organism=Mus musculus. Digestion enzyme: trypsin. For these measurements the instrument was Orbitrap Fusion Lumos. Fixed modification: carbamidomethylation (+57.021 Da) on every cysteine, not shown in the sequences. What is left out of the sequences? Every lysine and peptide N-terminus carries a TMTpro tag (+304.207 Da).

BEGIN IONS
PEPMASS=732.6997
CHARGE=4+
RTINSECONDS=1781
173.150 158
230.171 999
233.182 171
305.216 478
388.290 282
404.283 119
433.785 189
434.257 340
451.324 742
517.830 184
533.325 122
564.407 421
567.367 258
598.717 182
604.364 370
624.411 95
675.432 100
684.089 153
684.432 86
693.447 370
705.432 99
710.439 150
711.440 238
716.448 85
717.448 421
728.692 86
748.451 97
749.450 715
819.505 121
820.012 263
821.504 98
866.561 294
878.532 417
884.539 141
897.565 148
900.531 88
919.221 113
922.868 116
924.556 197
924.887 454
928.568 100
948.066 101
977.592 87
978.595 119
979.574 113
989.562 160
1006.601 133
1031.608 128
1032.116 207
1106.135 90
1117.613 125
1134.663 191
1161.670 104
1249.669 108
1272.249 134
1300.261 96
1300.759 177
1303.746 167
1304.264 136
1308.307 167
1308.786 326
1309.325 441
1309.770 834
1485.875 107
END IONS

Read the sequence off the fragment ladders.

The neutral mass is 2926.770 Da for the 4+ precursor at m/z 732.6997.

y series from the C-terminal end, starting value H2O + H+ (19.018):
y1 451.324: +432.306 = K(+304.21)
y2 564.407: +113.083 = L/I
y3 693.447: +129.040 = E
y4 821.504: +128.057 = Q
y5 878.532: +57.028 = G
y6 1006.601: +128.069 = Q
y7 1134.663: +128.062 = Q
Remaining mass between the last y ion and MH+: 1793.11 = unidentified residues

Series: b; read from: N-terminus; start: a proton (1.007):
b1 434.257: +433.250 = E with the terminal +304.21
b2 866.561: +432.304 = K(+304.21)

Across the two ladders, b 866.561 to the complement of y 1134.663: 927.56 = unidentified residues

Putting the steps together: EK(927.56 Da)QQGQELK. This is not a full sequence. L = Leu or Ile.

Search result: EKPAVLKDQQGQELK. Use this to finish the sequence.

PAVLK(tmtpro)D accounts for the 927.56 gap (calc. 927.571).
Its calculated mass is 2926.760 Da, and the precursor gives 2926.770.

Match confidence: very strong
Annotated peaks:
| m/z | ion |
|---|---|
| 451.32 | y1 |
| 305.22 | tag ion |
| 564.41 | y2 |
| 878.53 | y5 |
| 693.45 | y3 |
| 434.26 | b1 |
| 866.56 | b2 |
| 567.37 | b5++ |
| 1032.12 | y13++ isotope |
| 1134.66 | y7 |
| 433.79 | b2++ |
| 517.83 | b4++ |
| 598.72 | b8+++ |
| 989.56 | y6-NH3 |
| 684.09 | b10+++ |
| 897.57 | b8++ |
| 1006.60 | y6 |
| 1031.61 | y13++ |
| 1117.61 | y7-NH3 |
| 1249.67 | y8 |
| 675.43 | y3-H2O |
| 821.50 | y4 |